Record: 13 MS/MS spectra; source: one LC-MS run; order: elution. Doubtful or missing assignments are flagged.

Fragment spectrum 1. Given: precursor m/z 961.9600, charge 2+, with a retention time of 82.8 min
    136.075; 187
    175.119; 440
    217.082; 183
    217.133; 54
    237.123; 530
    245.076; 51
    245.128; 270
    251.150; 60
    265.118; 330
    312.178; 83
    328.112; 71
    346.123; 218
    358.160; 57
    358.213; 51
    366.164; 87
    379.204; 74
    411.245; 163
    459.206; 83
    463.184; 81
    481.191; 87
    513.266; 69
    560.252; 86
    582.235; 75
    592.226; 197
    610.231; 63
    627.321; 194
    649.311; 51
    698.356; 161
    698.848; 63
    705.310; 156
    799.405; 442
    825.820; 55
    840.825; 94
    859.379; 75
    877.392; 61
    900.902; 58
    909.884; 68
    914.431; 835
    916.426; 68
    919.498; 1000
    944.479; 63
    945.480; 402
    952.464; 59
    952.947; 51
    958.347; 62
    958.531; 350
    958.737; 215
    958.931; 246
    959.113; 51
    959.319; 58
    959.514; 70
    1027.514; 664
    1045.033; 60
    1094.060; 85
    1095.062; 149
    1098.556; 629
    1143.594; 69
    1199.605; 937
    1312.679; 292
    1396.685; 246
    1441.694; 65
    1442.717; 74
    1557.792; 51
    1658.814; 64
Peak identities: y1 = 175.119, y2 = 312.178, y3 = 411.245, y5 = 627.321, y6 = 698.356, y7 = 799.405, y8 = 914.431, y9 = 1027.514, y10 = 1098.556, y11 = 1199.605, y12 = 1312.679, b2 = 265.118, b3 = 366.164, b4 = 481.191, b5 = 610.231, b4-H2O = 463.184, b5-H2O = 592.226, b6-H2O = 705.310, b8-H2O = 877.392, a2 = 237.123, p-H2O++ = 952.464, p-NH3++ = 952.947, internal TD = 217.082, internal DE = 245.076, internal TDE-H2O = 328.112, internal TDE = 346.123, internal DEL = 358.160, internal TDEL = 459.206, imm Y = 136.075
Ranked matches:
* TYTDELTAIDTASEVHR isolated at M+1 | very strong, 99%
Formula: C81H128N22O32
Residues the ladder does not order: T1-Y2, S13-E14

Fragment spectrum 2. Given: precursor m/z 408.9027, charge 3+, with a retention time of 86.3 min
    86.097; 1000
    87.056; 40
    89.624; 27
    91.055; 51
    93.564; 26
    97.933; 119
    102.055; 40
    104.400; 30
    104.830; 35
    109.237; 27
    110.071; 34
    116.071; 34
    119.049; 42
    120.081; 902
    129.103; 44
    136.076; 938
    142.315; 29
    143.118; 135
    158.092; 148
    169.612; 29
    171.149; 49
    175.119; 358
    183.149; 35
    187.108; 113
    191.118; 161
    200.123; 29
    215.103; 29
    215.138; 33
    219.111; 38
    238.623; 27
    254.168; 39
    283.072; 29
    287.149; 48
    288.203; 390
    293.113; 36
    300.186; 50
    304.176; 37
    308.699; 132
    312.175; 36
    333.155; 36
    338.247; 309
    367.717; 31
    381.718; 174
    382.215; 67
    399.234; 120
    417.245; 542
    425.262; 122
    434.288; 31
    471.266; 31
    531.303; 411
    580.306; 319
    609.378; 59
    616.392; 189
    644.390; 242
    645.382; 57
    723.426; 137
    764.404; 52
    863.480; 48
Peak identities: y1 = 175.119, y2 = 288.203, y3 = 417.245, y4 = 580.306, b2 = 304.176, b4 = 531.303, b5 = 644.390, y1-NH3 = 158.092, y3-H2O = 399.234, y3-H2O++ = 200.123, b2-NH3 = 287.149, a5 = 616.392, internal YE = 293.113, imm L/I = 86.097, imm N = 87.056, imm E = 102.055, imm F = 120.081, imm Y = 136.076
Ranked matches:
* FRLNLYELR isolated at M+1 | very strong, 99%
Formula: C57H90N16O14
Residues the ladder does not order: F1-R2, L3-N4

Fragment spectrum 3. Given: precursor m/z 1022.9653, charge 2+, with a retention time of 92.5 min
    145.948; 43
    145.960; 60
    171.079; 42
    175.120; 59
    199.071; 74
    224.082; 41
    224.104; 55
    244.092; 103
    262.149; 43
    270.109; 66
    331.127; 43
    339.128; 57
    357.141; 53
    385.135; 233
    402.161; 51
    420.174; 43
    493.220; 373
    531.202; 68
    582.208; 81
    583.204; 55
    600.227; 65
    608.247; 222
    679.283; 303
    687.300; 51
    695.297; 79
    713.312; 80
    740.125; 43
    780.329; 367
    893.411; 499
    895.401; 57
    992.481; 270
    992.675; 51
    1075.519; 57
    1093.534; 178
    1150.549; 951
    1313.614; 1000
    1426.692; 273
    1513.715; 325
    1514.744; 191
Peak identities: y1 = 175.120, y2 = 262.149, y4 = 493.220, y5 = 608.247, y6 = 679.283, y7 = 780.329, y8 = 893.411, y9 = 992.481, y10 = 1093.534, y11 = 1150.549, y12 = 1313.614, y13 = 1426.692, y14 = 1513.715, b5 = 531.202, y10-H2O = 1075.519, b2-H2O = 199.071, b3-H2O = 270.109, b4-H2O = 385.135, b6-H2O = 600.227, b7-H2O = 713.312, internal DQ = 244.092, internal DQS = 331.127, internal SADQ = 402.161
Ranked matches:
* ESADQSLYGTVLTADC[Carbamidomethyl]ASR isolated at M+1 | very strong, 99%
Formula: C83H134N24O34S
Residues the ladder does not order: E1-Q5, C16-A17

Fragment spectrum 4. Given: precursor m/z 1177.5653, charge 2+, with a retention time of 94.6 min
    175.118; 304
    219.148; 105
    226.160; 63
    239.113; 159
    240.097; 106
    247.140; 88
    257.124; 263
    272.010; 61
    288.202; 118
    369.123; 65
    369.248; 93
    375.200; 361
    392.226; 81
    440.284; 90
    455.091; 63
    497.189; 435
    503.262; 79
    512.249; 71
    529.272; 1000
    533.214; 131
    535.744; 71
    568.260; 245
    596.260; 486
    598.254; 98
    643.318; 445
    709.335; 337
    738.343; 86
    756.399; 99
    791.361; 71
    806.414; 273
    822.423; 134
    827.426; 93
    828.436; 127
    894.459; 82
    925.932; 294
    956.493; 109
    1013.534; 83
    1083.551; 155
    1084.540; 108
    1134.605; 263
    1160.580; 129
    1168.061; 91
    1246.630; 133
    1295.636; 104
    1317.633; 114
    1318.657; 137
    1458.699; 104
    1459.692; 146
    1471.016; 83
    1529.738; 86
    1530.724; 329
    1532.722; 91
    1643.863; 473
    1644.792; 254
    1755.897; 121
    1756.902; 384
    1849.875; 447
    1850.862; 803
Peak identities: y1 = 175.118, y4 = 529.272, y5 = 643.318, y6 = 756.399, y7 = 827.426, y9 = 1083.551, y10 = 1246.630, y11 = 1317.633, y15 = 1849.875, b2 = 247.140, b3 = 375.200, b4 = 503.262, y4-NH3 = 512.249, a2 = 219.148, p-NH3++ = 1168.061, internal QPC[Carbamidomethyl]F = 533.214, y7 isotope = 828.436, y15 isotope = 1850.862
Ranked matches:
* FVQQPC[Carbamidomethyl]FQAYQQALNPQER isolated at M+2 | strong, 90%
* FVQQPC[Carbamidomethyl]FQ[Deamidated]AYQQALNPQER isolated at M+1 | very weak, 5%
Formula: C104H154N30O31S
Residues the ladder does not order: F1-V2, P5-Q8, P16-E18

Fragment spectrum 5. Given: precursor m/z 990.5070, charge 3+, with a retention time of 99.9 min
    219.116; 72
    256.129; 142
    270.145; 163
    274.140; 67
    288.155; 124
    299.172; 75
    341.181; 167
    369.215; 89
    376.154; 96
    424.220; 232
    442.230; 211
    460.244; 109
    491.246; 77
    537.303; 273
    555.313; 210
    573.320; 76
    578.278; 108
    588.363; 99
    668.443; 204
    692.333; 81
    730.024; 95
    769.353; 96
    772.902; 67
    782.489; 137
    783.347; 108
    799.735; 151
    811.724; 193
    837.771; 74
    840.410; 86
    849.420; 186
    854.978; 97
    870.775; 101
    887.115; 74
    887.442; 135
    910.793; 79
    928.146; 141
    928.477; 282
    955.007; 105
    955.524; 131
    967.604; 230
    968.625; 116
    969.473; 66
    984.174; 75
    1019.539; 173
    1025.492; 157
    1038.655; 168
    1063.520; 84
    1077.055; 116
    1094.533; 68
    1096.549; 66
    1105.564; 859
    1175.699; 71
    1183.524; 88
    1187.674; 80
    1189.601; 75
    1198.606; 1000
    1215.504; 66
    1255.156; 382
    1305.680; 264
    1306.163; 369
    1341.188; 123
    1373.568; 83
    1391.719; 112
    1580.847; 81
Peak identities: y6 = 668.443, y7 = 782.489, y9 = 967.604, y10 = 1038.655, y11 = 1175.699, y11++ = 588.363, y14 = 1580.847, y15++ = 854.978, y17++ = 955.007, y18++ = 1019.539, y19++ = 1077.055, y20++ = 1105.564, y21++ = 1198.606, y22++ = 1255.156, y23++ = 1305.680, y25++ = 1391.719, y25+++ = 928.146, b3 = 288.155, b5 = 460.244, b6 = 573.320, b25++ = 1341.188, y20-H2O++ = 1096.549, y21-H2O++ = 1189.601, b3-H2O = 270.145, b4-H2O = 341.181, b5-H2O = 442.230, b6-H2O = 555.313, p-H2O+++ = 984.174, internal TAT-H2O = 256.129, internal TAT = 274.140, y25+++ isotope = 928.477
Ranked matches:
* SVTATLWGDEAEKFEEHAGKNPVLAIR isolated at M+1 | very strong, 99%
Formula: C132H206N36O42
Residues the ladder does not order: S1-V2, A11-E12, F14-E16, G19-K20, P22-A25, I26-R27

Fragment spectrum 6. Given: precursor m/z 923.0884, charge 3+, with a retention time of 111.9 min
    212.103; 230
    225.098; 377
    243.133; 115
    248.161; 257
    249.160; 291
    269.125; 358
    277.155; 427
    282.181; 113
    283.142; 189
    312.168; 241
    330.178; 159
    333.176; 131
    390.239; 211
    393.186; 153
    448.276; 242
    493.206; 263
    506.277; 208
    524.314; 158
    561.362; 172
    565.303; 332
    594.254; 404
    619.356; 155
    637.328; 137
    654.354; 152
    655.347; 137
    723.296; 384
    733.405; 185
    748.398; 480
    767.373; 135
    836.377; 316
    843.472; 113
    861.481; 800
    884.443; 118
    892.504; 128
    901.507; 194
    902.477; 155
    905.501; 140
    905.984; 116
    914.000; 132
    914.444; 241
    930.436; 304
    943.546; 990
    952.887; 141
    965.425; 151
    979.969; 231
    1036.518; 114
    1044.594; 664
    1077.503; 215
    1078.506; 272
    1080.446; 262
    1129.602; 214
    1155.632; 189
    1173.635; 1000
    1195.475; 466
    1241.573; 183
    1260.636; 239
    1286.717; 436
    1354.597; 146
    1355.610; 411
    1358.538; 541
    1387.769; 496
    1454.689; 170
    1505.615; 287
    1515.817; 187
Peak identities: y3 = 333.176, y4 = 493.206, y5 = 594.254, y6 = 723.296, y7 = 836.377, y8 = 965.425, y9 = 1080.446, y10 = 1195.475, y11 = 1358.538, y12 = 1505.615, y16++ = 952.887, b2 = 225.098, b4 = 393.186, b6 = 619.356, b7 = 748.398, b8 = 861.481, b11 = 1129.602, b11++ = 565.303, b12 = 1260.636, b8-H2O = 843.472, b19-H2O++ = 1077.503, internal PNG = 269.125, internal PAI = 282.181
Ranked matches:
* SHPAILELPNGMFYDDELETC[Carbamidomethyl]ADK isolated at M+2 | very strong, 99%
Formula: C120H181N29O42S2
Residues the ladder does not order: S1-H2, P3-A4, P9-G11, A22-K24

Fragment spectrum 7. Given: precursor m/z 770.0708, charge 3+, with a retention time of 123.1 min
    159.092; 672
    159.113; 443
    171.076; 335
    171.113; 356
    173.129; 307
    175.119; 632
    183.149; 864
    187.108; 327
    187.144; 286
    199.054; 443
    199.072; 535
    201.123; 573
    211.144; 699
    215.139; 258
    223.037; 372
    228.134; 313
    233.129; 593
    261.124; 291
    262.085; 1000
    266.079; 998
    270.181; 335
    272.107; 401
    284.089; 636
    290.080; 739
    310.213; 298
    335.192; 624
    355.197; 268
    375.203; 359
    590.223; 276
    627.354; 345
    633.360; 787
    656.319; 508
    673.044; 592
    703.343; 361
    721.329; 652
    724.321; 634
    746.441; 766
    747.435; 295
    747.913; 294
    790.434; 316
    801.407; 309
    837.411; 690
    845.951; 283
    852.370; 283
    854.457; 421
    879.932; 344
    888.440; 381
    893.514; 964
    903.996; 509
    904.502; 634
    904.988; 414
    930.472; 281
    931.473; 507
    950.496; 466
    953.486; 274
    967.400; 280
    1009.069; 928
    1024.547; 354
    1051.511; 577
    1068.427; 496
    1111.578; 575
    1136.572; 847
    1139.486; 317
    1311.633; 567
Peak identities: y14++ = 790.434, y15++ = 854.457, y16++ = 903.996, y18++ = 1009.069, y18+++ = 673.044, b2 = 290.080, y2-NH3 = 201.123, y15-NH3++ = 845.951, a2 = 262.085, y16++ isotope = 904.502
Ranked matches:
* C[Carbamidomethyl]EPIVQSVEFVDKIETLTAK isolated at M+2 | weak, 60%

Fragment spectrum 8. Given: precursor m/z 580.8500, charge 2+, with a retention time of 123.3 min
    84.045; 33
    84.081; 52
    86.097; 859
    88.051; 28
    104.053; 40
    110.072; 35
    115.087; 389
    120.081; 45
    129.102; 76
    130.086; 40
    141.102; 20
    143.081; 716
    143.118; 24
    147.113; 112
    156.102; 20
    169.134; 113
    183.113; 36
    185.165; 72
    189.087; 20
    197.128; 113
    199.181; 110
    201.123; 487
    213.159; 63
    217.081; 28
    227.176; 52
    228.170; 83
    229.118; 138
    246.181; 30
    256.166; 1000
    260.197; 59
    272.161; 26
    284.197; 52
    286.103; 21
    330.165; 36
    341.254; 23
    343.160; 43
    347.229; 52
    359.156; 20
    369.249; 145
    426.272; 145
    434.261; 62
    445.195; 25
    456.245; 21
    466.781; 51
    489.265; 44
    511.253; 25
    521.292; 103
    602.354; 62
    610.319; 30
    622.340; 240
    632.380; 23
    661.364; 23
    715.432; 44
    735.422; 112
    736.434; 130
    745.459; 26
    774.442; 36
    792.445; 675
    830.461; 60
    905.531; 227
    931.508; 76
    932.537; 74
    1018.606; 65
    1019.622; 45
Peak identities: nothing assigned
Ranked matches: not identified

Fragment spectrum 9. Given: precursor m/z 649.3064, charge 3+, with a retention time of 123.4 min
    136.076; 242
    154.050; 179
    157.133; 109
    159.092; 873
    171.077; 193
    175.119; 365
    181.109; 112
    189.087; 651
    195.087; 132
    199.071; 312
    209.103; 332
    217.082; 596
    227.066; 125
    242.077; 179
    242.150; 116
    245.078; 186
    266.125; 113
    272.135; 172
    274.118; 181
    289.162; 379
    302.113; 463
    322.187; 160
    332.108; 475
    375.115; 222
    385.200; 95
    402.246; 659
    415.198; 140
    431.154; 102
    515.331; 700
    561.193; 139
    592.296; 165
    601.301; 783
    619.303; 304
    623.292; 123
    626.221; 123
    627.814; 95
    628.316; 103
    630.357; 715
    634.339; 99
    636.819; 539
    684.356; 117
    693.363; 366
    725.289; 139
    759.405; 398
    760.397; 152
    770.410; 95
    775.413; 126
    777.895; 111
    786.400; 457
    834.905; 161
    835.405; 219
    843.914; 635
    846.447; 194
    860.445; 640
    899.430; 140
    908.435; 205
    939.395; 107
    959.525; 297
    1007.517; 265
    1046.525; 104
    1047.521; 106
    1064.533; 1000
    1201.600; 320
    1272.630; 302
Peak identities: y1 = 175.119, y2 = 289.162, y3 = 402.246, y4 = 515.331, y5 = 630.357, y6 = 759.405, y7 = 860.445, y8 = 1007.517, y9 = 1064.533, y10 = 1201.600, y10++ = 601.301, y11 = 1272.630, y11++ = 636.819, y12++ = 693.363, y13++ = 786.400, y14++ = 843.914, y15++ = 908.435, b3 = 375.115, b4 = 561.193, b8 = 939.395, y2-NH3 = 272.135, y9-H2O = 1046.525, y10-H2O++ = 592.296, y11-H2O++ = 627.814, y12-H2O++ = 684.356, y13-NH3++ = 777.895, y14-H2O++ = 834.905, y14-NH3++ = 835.405, y15-H2O++ = 899.430, b2-H2O = 242.077, internal AH-CO = 181.109, internal HG = 195.087, internal AH = 209.103, internal ED-CO = 217.082, internal ED-H2O = 227.066, internal ED = 245.078, internal AHG = 266.125, internal DW-CO = 274.118, internal DW = 302.113, internal IAH = 322.187, internal DWI = 415.198, internal EDW = 431.154, imm W = 159.092, y11-H2O++ isotope = 628.316, y9-H2O isotope = 1047.521
Ranked matches:
* [Carbamyl]-SEDWIAHGFTEDLINR | strong, 85%
Formula: C85H124N24O29
Residues the ladder does not order: none

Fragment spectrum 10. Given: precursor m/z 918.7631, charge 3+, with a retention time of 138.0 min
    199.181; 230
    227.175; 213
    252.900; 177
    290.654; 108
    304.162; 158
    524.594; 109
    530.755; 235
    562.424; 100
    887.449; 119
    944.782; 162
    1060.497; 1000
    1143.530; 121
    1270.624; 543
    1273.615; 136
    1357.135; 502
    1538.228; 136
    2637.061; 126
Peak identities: y9 = 1060.497, y9++ = 530.755, y11 = 1270.624, b2 = 227.175, a2 = 199.181
Ranked matches:
* LIASDGVFSMDGSMAPLPEIC[Carbamidomethyl]DLADK isolated at M+2 | weak, 60%

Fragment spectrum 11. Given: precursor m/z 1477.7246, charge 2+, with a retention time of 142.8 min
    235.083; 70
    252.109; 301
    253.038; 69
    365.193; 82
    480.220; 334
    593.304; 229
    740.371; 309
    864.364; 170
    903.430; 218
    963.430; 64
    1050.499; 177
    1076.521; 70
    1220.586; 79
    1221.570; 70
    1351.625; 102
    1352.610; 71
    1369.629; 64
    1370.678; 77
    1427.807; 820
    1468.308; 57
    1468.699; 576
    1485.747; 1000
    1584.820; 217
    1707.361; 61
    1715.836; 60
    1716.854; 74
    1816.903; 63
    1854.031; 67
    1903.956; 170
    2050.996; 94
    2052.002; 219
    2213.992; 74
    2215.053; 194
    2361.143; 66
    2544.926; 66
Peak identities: y8 = 864.364, y9 = 963.430, y10 = 1076.521, y14 = 1485.747, y15 = 1584.820, y16 = 1715.836, y17 = 1816.903, y18 = 1903.956, y19 = 2050.996, y21 = 2361.143, b2 = 252.109, b3 = 365.193, b4 = 480.220, b5 = 593.304, b6 = 740.371, b7 = 903.430, b8 = 1050.499, b11 = 1369.629, b12 = 1468.699, y13-H2O = 1370.678, b2-NH3 = 235.083, b10-H2O = 1220.586, b10-NH3 = 1221.570, b11-H2O = 1351.625, b11-NH3 = 1352.610, y19 isotope = 2052.002
Ranked matches:
* NHLDIFYFSTMVPVNVLVSNAGNMDR isolated at M+1 | very strong, 99%
Formula: C131H201N35O39S2
Residues the ladder does not order: N1-H2, P13-V16, S19-R26

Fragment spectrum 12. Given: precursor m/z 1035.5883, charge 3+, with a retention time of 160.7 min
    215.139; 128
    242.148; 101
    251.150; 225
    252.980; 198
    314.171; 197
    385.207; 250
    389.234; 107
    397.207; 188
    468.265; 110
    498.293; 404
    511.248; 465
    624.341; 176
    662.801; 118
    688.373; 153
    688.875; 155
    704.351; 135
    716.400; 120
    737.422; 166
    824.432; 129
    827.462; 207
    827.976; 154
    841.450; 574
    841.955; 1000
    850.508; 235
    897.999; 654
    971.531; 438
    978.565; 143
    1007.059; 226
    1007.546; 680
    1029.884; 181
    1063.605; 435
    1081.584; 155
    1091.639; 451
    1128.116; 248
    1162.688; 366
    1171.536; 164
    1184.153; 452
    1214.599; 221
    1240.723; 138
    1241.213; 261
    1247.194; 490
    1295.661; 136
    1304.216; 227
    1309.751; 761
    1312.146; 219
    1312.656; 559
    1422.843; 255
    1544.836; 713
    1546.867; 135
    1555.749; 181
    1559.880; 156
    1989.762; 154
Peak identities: y3 = 397.207, y4 = 511.248, y5 = 624.341, y6 = 737.422, y7 = 850.508, y8 = 978.565, y9 = 1091.639, y10 = 1162.688, y11 = 1309.751, y12 = 1422.843, y13 = 1559.880, y21++ = 1247.194, b3 = 314.171, b4 = 385.207, b5 = 498.293, b14 = 1544.836, b15++ = 841.450, b16++ = 897.999, b17++ = 971.531, b18++ = 1007.059, b19++ = 1063.605, b21++ = 1184.153, b22++ = 1240.723, y14-H2O++ = 827.976, a2 = 215.139, internal LQ = 242.148, internal LH = 251.150, b15++ isotope = 841.955
Ranked matches:
* LEAALIPFRDFASLHLFALQLLINSYK isolated at M+1 | very strong, 99%
Formula: C149H231N35O37
Residues the ladder does not order: L1-A3, P7-L14, S25-K27

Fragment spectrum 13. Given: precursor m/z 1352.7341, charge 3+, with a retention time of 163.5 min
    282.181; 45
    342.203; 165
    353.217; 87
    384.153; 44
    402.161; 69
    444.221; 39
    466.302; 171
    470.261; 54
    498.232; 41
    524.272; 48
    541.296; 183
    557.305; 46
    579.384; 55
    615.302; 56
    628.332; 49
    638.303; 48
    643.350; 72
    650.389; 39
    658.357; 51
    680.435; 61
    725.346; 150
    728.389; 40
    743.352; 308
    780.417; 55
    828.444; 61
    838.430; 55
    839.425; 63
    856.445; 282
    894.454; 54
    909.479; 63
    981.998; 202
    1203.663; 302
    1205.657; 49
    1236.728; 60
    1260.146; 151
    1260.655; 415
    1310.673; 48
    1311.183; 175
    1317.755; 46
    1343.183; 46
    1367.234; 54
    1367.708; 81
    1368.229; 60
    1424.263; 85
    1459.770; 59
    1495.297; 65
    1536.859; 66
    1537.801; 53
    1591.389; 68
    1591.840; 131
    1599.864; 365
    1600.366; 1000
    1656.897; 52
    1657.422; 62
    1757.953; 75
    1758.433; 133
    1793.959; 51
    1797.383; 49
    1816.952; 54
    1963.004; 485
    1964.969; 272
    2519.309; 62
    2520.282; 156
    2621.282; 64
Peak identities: y7 = 643.350, y8 = 780.417, y9 = 894.454, y12 = 1203.663, y19 = 1963.004, y19++ = 981.998, y24 = 2520.282, y24++ = 1260.655, y25++ = 1311.183, y26++ = 1367.708, y27++ = 1424.263, y28++ = 1459.770, y29++ = 1495.297, y31++ = 1600.366, y32++ = 1656.897, y34++ = 1757.953, b3 = 342.203, b4 = 470.261, b5 = 541.296, b6 = 628.332, b7 = 743.352, b8 = 856.445, b24 = 2519.309, y31-NH3++ = 1591.840, b5-NH3 = 524.272, b7-H2O = 725.346, b8-H2O = 838.430, b8-NH3 = 839.425, a8 = 828.444, internal PLA = 282.181, internal PLAA = 353.217, internal QASD = 402.161, internal PLAAI = 466.302, internal PLAAII = 579.384
Ranked matches:
* DLLQASDIPLAAIITPFAQ[Deamidated]IPAEEGYLPIVNHGASGPVR isolated at M+1 | strong, 90%
Formula: C185H292N46O56
Residues the ladder does not order: D1-L3, P9-L10, P16-I20, P21-E24, G25-L27, P28-V30, G33-R39

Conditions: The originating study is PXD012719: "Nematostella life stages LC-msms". The sample is from Nematostella vectensis. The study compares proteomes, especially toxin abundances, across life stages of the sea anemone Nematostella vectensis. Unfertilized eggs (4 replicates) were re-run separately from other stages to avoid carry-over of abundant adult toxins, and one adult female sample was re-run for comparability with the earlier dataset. Proteolytic enzyme: trypsin. Measured on Q Exactive (HCD).